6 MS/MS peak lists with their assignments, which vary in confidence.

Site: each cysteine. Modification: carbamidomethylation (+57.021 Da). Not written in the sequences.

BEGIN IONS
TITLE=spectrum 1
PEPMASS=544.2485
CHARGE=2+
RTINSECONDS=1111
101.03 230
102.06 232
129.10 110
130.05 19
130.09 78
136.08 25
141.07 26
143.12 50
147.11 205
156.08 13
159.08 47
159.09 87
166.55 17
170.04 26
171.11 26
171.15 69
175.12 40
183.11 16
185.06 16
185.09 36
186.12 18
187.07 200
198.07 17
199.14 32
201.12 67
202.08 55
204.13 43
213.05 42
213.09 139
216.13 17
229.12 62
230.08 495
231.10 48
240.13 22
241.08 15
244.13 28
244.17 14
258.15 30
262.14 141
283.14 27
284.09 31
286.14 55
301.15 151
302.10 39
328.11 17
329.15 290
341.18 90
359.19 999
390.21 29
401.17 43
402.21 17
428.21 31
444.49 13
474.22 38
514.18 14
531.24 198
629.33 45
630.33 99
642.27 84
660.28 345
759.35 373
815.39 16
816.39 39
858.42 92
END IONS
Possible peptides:
#1 [+43.0058]-GEVVEGDPDK: 99%
Identified fragments:
m/z 101.03: b1
m/z 102.06: imm E
m/z 129.10: y1-18
m/z 130.09: y1-17
m/z 147.11: y1
m/z 159.08: internal EG-28
m/z 171.15: internal VV-28
m/z 185.09: internal DP-28
m/z 187.07: internal EG
m/z 199.14: internal VV
m/z 201.12: internal EV-28
m/z 202.08: a2
m/z 213.09: internal DP
m/z 229.12: internal EV
m/z 230.08: b2
m/z 244.13: y2-18
m/z 262.14: y2
m/z 284.09: internal EGD-18
m/z 286.14: internal VEG
m/z 301.15: a3
m/z 302.10: internal EGD
m/z 328.11: internal DPD
m/z 329.15: b3
m/z 341.18: y3-18
m/z 359.19: y3
m/z 401.17: internal VEGD
m/z 428.21: b4
m/z 474.22: y4
m/z 531.24: y5
m/z 642.27: y6-18
m/z 660.28: y6
m/z 759.35: y7
m/z 858.42: y8

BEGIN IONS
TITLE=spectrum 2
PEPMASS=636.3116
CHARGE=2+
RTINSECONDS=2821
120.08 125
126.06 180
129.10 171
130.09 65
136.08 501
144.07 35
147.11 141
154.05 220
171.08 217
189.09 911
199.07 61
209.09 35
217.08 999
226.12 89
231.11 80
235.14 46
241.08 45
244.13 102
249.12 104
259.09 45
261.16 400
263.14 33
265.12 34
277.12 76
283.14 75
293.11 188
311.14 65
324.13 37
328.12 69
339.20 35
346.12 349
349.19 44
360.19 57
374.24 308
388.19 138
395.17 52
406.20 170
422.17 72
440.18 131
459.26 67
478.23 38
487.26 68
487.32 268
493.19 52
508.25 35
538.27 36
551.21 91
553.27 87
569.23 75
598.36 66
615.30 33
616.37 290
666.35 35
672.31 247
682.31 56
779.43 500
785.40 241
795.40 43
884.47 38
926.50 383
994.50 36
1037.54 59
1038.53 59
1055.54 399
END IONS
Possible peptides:
#1 SQ[+0.9840]EFYELLNK: 99%
Identified fragments:
m/z 120.08: imm F
m/z 129.10: y1-18
m/z 130.09: y1-17
m/z 136.08: imm Y
m/z 147.11: y1
m/z 189.09: a2
m/z 199.07: b2-18
m/z 217.08: b2
m/z 241.08: internal Q[+0.9840]E-18
m/z 244.13: y2-17
m/z 249.12: internal EF-28
m/z 259.09: internal Q[+0.9840]E
m/z 261.16: y2
m/z 265.12: internal YE-28
m/z 277.12: internal EF
m/z 283.14: internal FY-28
m/z 293.11: internal YE
m/z 311.14: internal FY
m/z 328.12: b3-18
m/z 346.12: b3
m/z 374.24: y3
m/z 388.19: internal YEL-18
m/z 406.20: internal YEL
m/z 422.17: internal EFY-18
m/z 440.18: internal EFY
m/z 487.32: y4
m/z 493.19: b4
m/z 553.27: internal FYEL
m/z 569.23: internal Q[+0.9840]EFY
m/z 598.36: y5-18
m/z 616.37: y5
m/z 779.43: y6
m/z 926.50: y7
m/z 1037.54: y8-18
m/z 1055.54: y8

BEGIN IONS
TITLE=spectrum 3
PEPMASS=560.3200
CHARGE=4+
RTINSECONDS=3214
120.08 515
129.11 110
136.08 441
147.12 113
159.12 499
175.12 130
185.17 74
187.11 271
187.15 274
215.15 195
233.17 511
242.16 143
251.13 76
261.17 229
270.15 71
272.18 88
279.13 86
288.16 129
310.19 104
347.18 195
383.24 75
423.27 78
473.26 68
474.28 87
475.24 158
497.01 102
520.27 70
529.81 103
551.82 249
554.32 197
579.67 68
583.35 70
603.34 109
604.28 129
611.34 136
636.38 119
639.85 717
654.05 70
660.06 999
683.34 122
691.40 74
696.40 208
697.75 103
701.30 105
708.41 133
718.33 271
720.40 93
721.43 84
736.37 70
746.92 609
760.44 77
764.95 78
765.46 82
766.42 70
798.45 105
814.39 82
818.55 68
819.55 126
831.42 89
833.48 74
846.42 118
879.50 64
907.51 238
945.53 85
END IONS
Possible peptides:
#1 FLAAVAHSPLAAQLKPMTPFK: 55%
#2 ITWSKPNVNLRDRIGLDIK: 5%
Identified fragments (first sequence):
m/z 721.43: y13(2+)
m/z 833.48: y15(2+)
m/z 945.53: y18-17(2+)

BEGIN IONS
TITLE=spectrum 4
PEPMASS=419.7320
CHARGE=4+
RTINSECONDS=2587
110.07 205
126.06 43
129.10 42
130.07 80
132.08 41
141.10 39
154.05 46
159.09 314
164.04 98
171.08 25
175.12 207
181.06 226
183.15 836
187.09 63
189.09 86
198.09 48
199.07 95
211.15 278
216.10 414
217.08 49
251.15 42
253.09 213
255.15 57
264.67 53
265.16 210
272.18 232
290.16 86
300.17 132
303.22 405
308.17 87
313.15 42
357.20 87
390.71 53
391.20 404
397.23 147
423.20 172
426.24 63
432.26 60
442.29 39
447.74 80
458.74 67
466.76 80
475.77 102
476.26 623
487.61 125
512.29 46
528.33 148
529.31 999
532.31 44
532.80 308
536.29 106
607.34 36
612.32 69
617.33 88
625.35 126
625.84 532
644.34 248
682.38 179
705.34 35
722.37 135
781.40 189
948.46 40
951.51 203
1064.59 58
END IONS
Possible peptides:
#1 SQPIWIGLHDPQ[+0.9840]KR: 99%
Identified fragments:
m/z 110.07: imm H
m/z 159.09: imm W
m/z 175.12: y1
m/z 183.15: internal PI-28
m/z 198.09: b2-18
m/z 199.07: b2-17
m/z 211.15: internal PI
m/z 216.10: b2
m/z 251.15: internal LH
m/z 253.09: internal HD
m/z 265.16: y4(2+)
m/z 272.18: internal IW-28
m/z 300.17: internal IW
m/z 303.22: y2
m/z 308.17: internal GLH
m/z 313.15: b3
m/z 357.20: internal WIG
m/z 391.20: y6(2+)
m/z 397.23: internal PIW
m/z 423.20: internal GLHD
m/z 426.24: b4
m/z 432.26: y3
m/z 447.74: y7(2+)
m/z 476.26: y8(2+)
m/z 487.61: y12(3+)
m/z 512.29: y4-17
m/z 529.31: y4
m/z 532.80: y9(2+)
m/z 612.32: b5
m/z 617.33: y10-17(2+)
m/z 625.84: y10(2+)
m/z 644.34: y5
m/z 682.38: y11(2+)
m/z 781.40: y6
m/z 951.51: y8
m/z 1064.59: y9

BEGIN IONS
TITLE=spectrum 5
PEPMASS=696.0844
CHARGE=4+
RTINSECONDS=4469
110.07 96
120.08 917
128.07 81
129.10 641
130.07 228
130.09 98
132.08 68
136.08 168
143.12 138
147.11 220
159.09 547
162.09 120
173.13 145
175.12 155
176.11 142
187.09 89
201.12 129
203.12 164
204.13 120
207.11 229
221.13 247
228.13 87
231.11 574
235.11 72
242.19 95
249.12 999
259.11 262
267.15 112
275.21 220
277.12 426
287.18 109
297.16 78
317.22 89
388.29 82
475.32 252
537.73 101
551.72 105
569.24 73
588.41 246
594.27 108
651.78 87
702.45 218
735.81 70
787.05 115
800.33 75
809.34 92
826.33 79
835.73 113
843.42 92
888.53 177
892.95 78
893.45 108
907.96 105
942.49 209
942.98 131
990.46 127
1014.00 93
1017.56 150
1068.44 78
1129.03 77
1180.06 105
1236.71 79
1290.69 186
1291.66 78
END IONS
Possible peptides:
#1 [+42.0106]-SFFTDDDKQDHLSWEWNLSIKK: 99%
Identified fragments:
m/z 110.07: imm H
m/z 120.08: imm F
m/z 129.10: y1-18
m/z 130.09: y1-17
m/z 147.11: y1
m/z 159.09: imm W
m/z 173.13: internal LS-28
m/z 201.12: internal LS
m/z 228.13: internal NL
m/z 242.19: internal IK
m/z 249.12: a2
m/z 259.11: b2-18
m/z 275.21: y2
m/z 277.12: b2
m/z 388.29: y3
m/z 475.32: y4
m/z 588.41: y5
m/z 702.45: y6
m/z 835.73: y20(3+)
m/z 888.53: y7
m/z 1290.69: y10

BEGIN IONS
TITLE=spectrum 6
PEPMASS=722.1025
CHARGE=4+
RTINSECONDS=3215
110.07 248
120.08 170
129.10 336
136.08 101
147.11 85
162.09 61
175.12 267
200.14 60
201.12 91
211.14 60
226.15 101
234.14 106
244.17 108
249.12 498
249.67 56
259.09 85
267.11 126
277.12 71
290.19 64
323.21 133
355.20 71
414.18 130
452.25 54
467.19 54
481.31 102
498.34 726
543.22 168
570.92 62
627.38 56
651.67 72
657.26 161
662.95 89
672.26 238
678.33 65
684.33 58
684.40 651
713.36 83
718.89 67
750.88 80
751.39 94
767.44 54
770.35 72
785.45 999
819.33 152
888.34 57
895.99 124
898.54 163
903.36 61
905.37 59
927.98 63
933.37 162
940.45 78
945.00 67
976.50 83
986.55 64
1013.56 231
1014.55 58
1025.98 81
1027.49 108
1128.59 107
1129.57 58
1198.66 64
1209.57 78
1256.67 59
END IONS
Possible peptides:
#1 [+43.0058]-SYHEEFNPPKEPMKDDITGEPLIR: 90%
Identified fragments:
m/z 110.07: imm H
m/z 120.08: imm F
m/z 136.08: imm Y
m/z 175.12: y1
m/z 211.14: internal PL
m/z 226.15: internal PK
m/z 249.12: internal EF-28
m/z 249.67: y4(2+)
m/z 259.09: internal EE
m/z 267.11: internal HE
m/z 277.12: internal EF
m/z 323.21: internal PPK
m/z 355.20: internal PKE
m/z 452.25: internal PPKE
m/z 481.31: y4-17
m/z 498.34: y4
m/z 543.22: internal HEEF
m/z 627.38: y5
m/z 684.40: y6
m/z 767.44: y7-18
m/z 785.45: y7
m/z 898.54: y8
m/z 1013.56: y9
m/z 1128.59: y10

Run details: The sample derives from Homo sapiens. Digestion of the proteins employed trypsin. MS2 fragmentation method: HCD.